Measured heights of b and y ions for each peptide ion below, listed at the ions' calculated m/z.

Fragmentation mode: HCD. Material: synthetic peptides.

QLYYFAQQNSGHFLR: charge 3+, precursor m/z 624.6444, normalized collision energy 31
830.427  100 [y7],
958.485  98 [y8],
175.119  82 [y1],
579.294  78 [y10²⁺],
242.150  73 [b2],
716.384  72 [y6],
652.828  68 [y11²⁺],
629.352  61 [y5],
435.271  56 [y3],
288.203  44 [y2],
1157.581  41 [y10],
1086.544  36 [y9],
405.213  33 [b3],
572.330  30 [y4],
734.360  29 [y12²⁺],
543.776  23 [y9²⁺],
286.669  17 [y4²⁺],
1304.649  17 [y11],
815.892  13 [y13²⁺],
315.180  13 [y5²⁺],
479.746  12 [y8²⁺],
358.696  9 [y6²⁺],
415.717  8 [y7²⁺],
568.277  7 [b4],
715.345  6 [b5],
872.434  2 [y14²⁺],
914.441  1 [b7],
1042.499  1 [b8],
719.331  1 [b12²⁺]

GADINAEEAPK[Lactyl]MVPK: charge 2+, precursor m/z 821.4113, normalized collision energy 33
244.093  100 [b3],
771.443  82 [y6],
244.166  76 [y2],
1285.646  49 [y11],
842.480  45 [y7],
1171.603  43 [y10],
1100.566  42 [y9],
971.523  40 [y8],
147.113  28 [y1],
129.066  21 [b2],
343.234  19 [y3],
474.274  11 [y4],
357.177  11 [b4],
542.257  8 [b6],
471.220  8 [b5],
674.391  5 [y5],
871.379  4 [b9]

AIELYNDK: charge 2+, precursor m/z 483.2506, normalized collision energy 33
781.373  100 [y6],
262.140  76 [y2],
539.246  67 [y4],
185.128  64 [b2],
376.183  63 [y3],
147.113  51 [y1],
652.330  48 [y5],
314.171  13 [b3],
590.318  6 [b5],
270.127  3 [y4²⁺],
894.457  3 [y7],
704.361  2 [b6]

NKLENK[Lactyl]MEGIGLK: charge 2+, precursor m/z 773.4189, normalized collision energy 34
1303.693  100 [y11],
1190.609  87 [y10],
1061.566  50 [y9],
317.218  50 [y3],
487.324  49 [y5],
747.407  48 [y7],
147.113  45 [y1],
243.145  44 [b2],
356.229  39 [b3],
616.366  32 [y6],
716.397  23 [y12²⁺],
947.523  22 [y8],
485.272  15 [b4],
260.197  14 [y2],
1229.620  13 [b10],
1286.641  9 [b11],
1116.535  9 [b9],
430.302  7 [y4],
799.431  7 [b6]

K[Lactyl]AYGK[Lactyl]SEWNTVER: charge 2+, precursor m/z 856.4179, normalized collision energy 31
1020.474  100 [y8],
1277.612  62 [y10],
272.160  59 [b2],
435.224  47 [b3],
175.119  45 [y1],
804.400  39 [y6],
1440.675  33 [y11],
1220.591  33 [y9],
933.442  25 [y7],
304.162  19 [y2],
504.278  18 [y4],
492.245  16 [b4],
618.321  16 [y5],
692.361  10 [b5],
403.230  6 [y3],
1511.713  6 [y12],
720.841  5 [y11²⁺],
908.436  5 [b7],
655.307  1 [b10²⁺]

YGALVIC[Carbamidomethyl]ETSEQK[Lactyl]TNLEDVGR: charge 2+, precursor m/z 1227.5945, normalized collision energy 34
292.129  100 [b3],
331.209  79 [y3],
175.119  59 [y1],
221.092  33 [b2],
405.213  32 [b4],
1231.628  30 [y10],
1548.750  23 [y13],
575.278  22 [y5],
504.282  21 [b5],
903.453  18 [y8],
446.236  18 [y4],
802.405  17 [y7],
1360.670  17 [y11],
1447.702  17 [y12],
232.140  16 [y2],
1103.569  15 [y9],
2008.953  15 [b17],
1677.793  13 [y14]

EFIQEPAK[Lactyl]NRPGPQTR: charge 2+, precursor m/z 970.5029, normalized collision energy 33
647.355  100 [y11²⁺],
655.352  32 [y6],
905.982  27 [y15²⁺],
277.118  26 [b2],
175.119  16 [y1],
1285.654  11 [b10],
1765.887  11 [b15],
711.876  8 [y12²⁺],
501.278  7 [y4],
647.304  6 [b5],
518.261  6 [b4],
390.202  6 [b3],
1293.702  5 [y11],
832.447  4 [y14²⁺]

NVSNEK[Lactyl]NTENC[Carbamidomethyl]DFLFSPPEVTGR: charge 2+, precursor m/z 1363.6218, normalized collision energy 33
755.405  100 [y7],
842.437  32 [y8],
989.505  18 [y9],
175.119  15 [y1],
658.352  12 [y6],
214.119  11 [b2],
333.188  9 [y3],
432.257  7 [y4],
1102.589  6 [y10],
232.140  5 [y2]

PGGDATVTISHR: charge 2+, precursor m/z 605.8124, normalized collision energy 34
1113.565  100 [y11],
613.342  82 [y5],
813.458  75 [y7],
712.410  60 [y6],
327.130  59 [b4],
884.495  53 [y8],
1056.543  36 [y10],
175.119  28 [y1],
399.210  28 [y3],
155.081  25 [b2],
398.167  21 [b5],
212.103  20 [b3],
512.294  17 [y4],
999.522  15 [y9],
557.286  11 [y11²⁺],
499.215  10 [b6],
312.178  9 [y2],
1036.506  4 [b11],
598.283  4 [b7],
528.775  3 [y10²⁺],
699.331  3 [b8],
442.751  2 [y8²⁺],
407.233  2 [y7²⁺]

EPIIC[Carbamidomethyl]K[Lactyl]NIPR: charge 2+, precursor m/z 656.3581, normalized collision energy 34
272.172  100 [y2],
699.415  73 [y5],
499.299  43 [y4],
175.119  28 [y1],
385.256  15 [y3],
227.103  13 [b2],
340.187  4 [b3]

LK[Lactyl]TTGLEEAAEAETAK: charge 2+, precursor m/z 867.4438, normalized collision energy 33
1420.680  100 [y14],
314.207  88 [b2],
1048.479  67 [y10],
1319.633  56 [y13],
1218.585  51 [y12],
919.437  48 [y9],
415.255  40 [b3],
519.277  40 [y5],
790.394  28 [y8],
719.357  23 [y7],
648.320  22 [y6],
1161.563  21 [y11],
448.240  17 [y4],
319.198  16 [y3],
147.113  16 [y1],
218.150  12 [y2],
573.324  5 [b5]

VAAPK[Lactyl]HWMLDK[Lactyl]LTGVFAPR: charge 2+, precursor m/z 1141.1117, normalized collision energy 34
1605.846  100 [y13],
1419.766  97 [y12],
1060.615  65 [y9],
1288.726  51 [y11],
1175.642  39 [y10],
1742.905  36 [y14],
871.956  32 [y14²⁺],
1020.540  26 [y16²⁺],
676.378  22 [b6],
272.172  21 [y2],
175.119  20 [y1],
171.113  19 [b2],
747.415  18 [y7],
862.457  17 [b7],
1056.059  15 [y17²⁺],
646.367  14 [y6],
490.277  14 [y4],
242.150  12 [b3],
343.209  12 [y3],
539.319  11 [b5],
860.499  11 [y8],
1421.725  7 [b11],
993.497  6 [b8],
589.346  6 [y5],
1221.609  6 [b10],
1943.021  5 [y15],
972.014  4 [y15²⁺]

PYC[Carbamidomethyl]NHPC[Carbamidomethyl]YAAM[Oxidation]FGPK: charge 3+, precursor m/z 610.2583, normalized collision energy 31
147.113  100 [y1],
244.166  96 [y2],
301.187  91 [y3],
261.123  63 [b2],
448.255  61 [y4],
900.428  59 [y8],
737.365  53 [y7],
841.831  44 [b14²⁺],
666.328  36 [y6],
1060.459  19 [y9],
595.291  18 [y5],
647.789  10 [y11²⁺],
769.309  4 [b6],
450.718  3 [y8²⁺],
704.810  3 [y12²⁺],
691.260  3 [b11²⁺],
1234.477  1 [b10]

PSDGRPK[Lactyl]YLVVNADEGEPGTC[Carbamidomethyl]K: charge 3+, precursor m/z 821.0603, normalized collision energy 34
147.113  100 [y1],
543.783  84 [b9²⁺],
487.241  50 [b8²⁺],
1185.626  50 [b10],
1086.558  49 [b9],
185.092  36 [b2],
973.474  32 [b8],
593.317  31 [b10²⁺],
281.636  19 [y5²⁺],
465.213  15 [y4],
1053.020  13 [y18²⁺],
810.410  13 [b7]